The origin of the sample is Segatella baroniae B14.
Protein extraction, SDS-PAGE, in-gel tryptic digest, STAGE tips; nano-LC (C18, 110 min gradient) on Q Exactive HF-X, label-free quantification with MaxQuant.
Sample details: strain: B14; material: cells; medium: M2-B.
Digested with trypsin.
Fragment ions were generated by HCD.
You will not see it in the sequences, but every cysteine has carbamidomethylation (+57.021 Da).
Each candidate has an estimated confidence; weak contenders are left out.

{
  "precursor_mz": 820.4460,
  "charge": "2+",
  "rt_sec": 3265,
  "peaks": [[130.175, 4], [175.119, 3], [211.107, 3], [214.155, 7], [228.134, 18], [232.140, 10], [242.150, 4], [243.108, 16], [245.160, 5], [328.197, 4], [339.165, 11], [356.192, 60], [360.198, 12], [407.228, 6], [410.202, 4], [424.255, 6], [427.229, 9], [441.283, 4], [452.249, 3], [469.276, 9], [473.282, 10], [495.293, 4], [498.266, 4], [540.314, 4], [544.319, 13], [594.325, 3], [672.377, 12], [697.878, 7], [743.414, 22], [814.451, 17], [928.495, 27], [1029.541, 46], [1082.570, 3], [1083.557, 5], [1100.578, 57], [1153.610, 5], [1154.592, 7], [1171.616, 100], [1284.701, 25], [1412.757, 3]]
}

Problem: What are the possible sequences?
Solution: {"LNQIAATNAAQALQGR": "99%"}

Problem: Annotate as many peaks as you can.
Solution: 175.119 is y(1), 232.140 is y(2), 360.198 is y(3), 473.282 is y(4), 544.319 is y(5), 672.377 is y(6), 743.414 is y(7), 814.451 is y(8), 928.495 is y(9), 1029.541 is y(10), 1100.578 is y(11), 1171.616 is y(12), 1284.701 is y(13), 1412.757 is y(14), 228.134 is b(2), 356.192 is b(3), 469.276 is b(4), 540.314 is b(5), 1082.570 is y(11)-H2O, 1083.557 is y(11)-NH3, 1153.610 is y(12)-H2O, 1154.592 is y(12)-NH3, 697.878 is y(14)-H2O^2+, 211.107 is b(2)-NH3, 339.165 is b(3)-NH3, 452.249 is b(4)-NH3, 594.325 is b(6)-NH3, 328.197 is a(3), 441.283 is a(4), 214.155 is int QI-CO, 242.150 is int QI, 243.108 is int NQ, 427.229 is int NQIA

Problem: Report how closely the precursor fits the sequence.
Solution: -1.7 ppm, based on a calculated m/z of 820.4474.

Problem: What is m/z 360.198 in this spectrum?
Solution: The ion y(3) gives the peak at m/z 360.198; it corresponds to the last 3 residues (QGR), charge 1+.

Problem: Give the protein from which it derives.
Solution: TonB-dependent receptor, plug (PBR_2272, D8DYL4), residues 146 to 161.